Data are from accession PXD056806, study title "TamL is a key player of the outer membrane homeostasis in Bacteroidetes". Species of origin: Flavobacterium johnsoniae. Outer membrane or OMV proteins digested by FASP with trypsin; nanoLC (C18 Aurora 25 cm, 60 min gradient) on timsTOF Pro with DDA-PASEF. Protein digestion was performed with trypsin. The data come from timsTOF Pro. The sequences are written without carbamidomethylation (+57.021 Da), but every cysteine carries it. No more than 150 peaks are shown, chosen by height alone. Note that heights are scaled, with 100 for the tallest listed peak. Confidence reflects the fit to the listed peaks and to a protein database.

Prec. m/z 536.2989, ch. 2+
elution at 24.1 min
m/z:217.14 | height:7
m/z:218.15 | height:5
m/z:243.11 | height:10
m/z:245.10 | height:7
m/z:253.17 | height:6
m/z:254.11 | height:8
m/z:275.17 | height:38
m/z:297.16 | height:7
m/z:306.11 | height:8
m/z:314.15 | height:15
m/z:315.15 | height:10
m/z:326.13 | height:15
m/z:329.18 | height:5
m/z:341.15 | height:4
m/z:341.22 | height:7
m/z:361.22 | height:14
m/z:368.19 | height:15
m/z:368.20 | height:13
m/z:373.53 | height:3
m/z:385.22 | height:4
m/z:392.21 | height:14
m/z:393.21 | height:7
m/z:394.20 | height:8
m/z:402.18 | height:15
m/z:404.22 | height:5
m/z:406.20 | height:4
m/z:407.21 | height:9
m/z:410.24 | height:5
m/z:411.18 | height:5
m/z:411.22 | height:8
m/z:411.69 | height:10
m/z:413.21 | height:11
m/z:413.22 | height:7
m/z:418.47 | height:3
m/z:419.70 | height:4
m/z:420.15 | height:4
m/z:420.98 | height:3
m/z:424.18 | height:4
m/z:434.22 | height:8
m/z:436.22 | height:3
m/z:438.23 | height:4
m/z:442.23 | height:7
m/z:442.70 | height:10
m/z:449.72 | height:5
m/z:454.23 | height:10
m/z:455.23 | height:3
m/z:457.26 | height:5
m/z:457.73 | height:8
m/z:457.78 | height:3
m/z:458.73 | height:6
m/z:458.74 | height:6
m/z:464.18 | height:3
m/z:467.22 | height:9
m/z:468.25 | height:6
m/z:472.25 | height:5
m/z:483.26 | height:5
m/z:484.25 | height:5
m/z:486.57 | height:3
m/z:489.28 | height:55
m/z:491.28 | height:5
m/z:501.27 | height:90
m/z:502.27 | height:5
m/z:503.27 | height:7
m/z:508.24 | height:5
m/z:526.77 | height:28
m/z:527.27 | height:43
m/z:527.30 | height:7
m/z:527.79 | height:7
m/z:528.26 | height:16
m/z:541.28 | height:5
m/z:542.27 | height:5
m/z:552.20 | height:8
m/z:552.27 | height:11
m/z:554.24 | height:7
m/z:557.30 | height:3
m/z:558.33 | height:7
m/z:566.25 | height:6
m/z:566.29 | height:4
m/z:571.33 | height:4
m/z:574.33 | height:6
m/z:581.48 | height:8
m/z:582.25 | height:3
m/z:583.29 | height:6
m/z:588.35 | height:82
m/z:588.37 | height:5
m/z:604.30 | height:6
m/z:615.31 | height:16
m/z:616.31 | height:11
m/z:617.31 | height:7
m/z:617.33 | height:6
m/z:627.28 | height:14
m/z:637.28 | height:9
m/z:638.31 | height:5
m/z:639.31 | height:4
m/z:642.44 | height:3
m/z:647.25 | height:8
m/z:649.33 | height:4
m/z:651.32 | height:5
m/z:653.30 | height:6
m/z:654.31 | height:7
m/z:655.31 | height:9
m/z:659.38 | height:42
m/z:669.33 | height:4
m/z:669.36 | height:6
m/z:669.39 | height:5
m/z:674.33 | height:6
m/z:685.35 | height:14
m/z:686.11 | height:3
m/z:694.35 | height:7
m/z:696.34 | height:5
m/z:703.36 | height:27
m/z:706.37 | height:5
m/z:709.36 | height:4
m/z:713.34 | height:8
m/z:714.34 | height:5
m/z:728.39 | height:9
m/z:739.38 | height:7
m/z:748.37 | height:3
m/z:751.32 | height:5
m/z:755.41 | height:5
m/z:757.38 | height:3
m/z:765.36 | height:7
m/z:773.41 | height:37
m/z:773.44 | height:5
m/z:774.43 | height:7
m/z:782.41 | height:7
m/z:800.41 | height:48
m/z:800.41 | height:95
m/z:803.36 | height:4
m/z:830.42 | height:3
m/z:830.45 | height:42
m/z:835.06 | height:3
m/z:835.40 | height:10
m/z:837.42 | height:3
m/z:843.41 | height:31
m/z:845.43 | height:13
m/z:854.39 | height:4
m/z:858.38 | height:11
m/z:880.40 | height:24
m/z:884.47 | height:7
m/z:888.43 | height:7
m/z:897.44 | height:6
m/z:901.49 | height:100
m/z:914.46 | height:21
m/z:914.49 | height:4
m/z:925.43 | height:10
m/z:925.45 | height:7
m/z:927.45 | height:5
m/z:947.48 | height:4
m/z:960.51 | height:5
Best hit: GIAGNAVQSVR (confident, 99%)
Calculated monoisotopic mass: 1070.5833 Da
Precursor mass error: -0.0 ppm
Backbone bonds with an ion: 7 of 10
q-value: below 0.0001
Source protein: Caldesmon (SAMN05444388_102150, A0A1M5IMA4)
Organism: Flavobacterium johnsoniae
Measured neutral mass: 1070.583 Da
Order not shown by the fragments: G1-I2, S9-R11
Peak labels: y(9) (901.49) | y(5) (588.35) | y(4) (489.28) | y(6) (659.38) | y(8) (830.45) | y(7) (773.41) | int(AGNA) (314.15) | y(3) (361.22) | b(5) (413.21) | int(AGN) (243.11) | y(8)-NH3++ (407.21) | b(6)-NH3 (467.22) | parent-H2O++ (527.30) | parent-NH3++ (527.79) | y(9)-H2O++ (442.23) | b(8)-NH3 (694.35) | y(9)-NH3 (884.47) | b(6) (484.25) | y(4)-NH3 (472.25) | y(7)-H2O (755.41) | b(7)-NH3 (566.29) | a(5) (385.22) | y(5)-NH3 (571.33)
Probably mixed in: GVNPENLEAK, 2+, precursor 535.78. Ions: y(2) (218.15) | b(4) (368.19) | y(6) (703.36) | y(7) (800.41) | y(8) (914.46)